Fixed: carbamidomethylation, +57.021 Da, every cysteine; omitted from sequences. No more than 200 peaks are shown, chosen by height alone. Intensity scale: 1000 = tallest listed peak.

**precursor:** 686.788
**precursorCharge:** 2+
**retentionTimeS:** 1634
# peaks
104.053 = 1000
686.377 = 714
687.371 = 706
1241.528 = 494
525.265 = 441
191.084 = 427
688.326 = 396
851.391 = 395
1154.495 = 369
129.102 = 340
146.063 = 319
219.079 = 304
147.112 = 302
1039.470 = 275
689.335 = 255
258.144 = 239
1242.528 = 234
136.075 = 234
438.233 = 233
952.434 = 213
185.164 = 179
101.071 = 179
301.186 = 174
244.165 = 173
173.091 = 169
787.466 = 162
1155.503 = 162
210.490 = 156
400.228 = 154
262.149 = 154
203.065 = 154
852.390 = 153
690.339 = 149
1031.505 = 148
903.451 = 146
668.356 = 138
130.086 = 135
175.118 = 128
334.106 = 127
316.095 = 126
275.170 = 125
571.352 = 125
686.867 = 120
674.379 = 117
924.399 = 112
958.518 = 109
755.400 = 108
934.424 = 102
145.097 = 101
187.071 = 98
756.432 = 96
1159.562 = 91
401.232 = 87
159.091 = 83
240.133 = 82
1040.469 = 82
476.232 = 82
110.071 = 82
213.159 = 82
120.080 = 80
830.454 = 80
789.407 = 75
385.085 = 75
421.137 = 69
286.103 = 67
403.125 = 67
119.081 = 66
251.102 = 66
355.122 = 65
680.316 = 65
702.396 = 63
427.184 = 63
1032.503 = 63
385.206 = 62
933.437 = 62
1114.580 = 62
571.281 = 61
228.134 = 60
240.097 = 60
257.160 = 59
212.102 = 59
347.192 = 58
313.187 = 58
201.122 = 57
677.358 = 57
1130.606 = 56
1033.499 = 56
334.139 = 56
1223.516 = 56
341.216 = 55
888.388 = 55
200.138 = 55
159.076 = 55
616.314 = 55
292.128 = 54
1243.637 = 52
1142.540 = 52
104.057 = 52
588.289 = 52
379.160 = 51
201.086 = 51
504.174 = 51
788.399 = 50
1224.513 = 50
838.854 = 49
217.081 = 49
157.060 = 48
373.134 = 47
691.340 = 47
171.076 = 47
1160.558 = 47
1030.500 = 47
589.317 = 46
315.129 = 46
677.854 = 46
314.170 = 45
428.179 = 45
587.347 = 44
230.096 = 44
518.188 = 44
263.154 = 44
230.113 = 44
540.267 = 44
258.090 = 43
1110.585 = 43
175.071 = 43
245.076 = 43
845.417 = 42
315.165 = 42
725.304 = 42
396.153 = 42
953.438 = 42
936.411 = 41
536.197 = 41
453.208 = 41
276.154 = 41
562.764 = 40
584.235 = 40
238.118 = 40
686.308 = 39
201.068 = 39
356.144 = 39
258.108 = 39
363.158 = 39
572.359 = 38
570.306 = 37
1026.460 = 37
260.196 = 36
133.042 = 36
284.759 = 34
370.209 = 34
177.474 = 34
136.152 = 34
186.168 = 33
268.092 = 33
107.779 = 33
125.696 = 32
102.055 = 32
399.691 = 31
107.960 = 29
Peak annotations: 147.11 -> y1 +K, 275.17 -> y2 +Q, 438.23 -> y3 +Y, 525.27 -> y4 +S, 851.39 -> y6 +YY, 952.43 -> y7 +T, 1039.47 -> y8 +S, 1154.50 -> y9 +D, 1241.53 -> y10 +S, 219.08 -> b2 +MS, 334.11 -> b3 +D, 421.14 -> b4 +S, 129.10 -> y1-H2O, 130.09 -> y1-NH3, 257.16 -> y2-H2O, 258.14 -> y2-NH3, 934.42 -> y7-H2O, 1223.52 -> y10-H2O, 201.07 -> b2-H2O, 316.10 -> b3-H2O, 403.13 -> b4-H2O, 504.17 -> b5-H2O, 191.08 -> a2, 175.07 -> int SD-CO, 203.07 -> int SD, 251.10 -> int YS, 292.13 -> int YQ, 379.16 -> int SYQ, 428.18 -> int TYY, 101.07 -> immonium Q, 104.05 -> immonium M, 136.08 -> immonium Y, 852.39 -> y6 isotope, 953.44 -> y7 isotope, 1040.47 -> y8 isotope, 1155.50 -> y9 isotope, 1224.51 -> y10-H2O isotope, 1242.53 -> y10 isotope
Peptide call: MSDSTYYSYQK
Est. probability: 99%
Lower-ranked matches: none close
Modified residues: none
Elemental formula: C60H85N13O22S
Explained intensity: 42%
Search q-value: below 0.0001
Protein match: Coadhesin-like (LOC116298718, A0A6P8I726)
Residues: 285-295
Observed mass: 1371.561 Da

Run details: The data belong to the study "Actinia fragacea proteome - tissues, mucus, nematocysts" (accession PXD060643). Source organism: Actinia fragacea. Experimental condition: material: nematocysts; extract: SDT buffer protein extract, trypsin digest. Proteolytic enzyme: trypsin. The mass spectrometer used for acquisition was Q Exactive HF.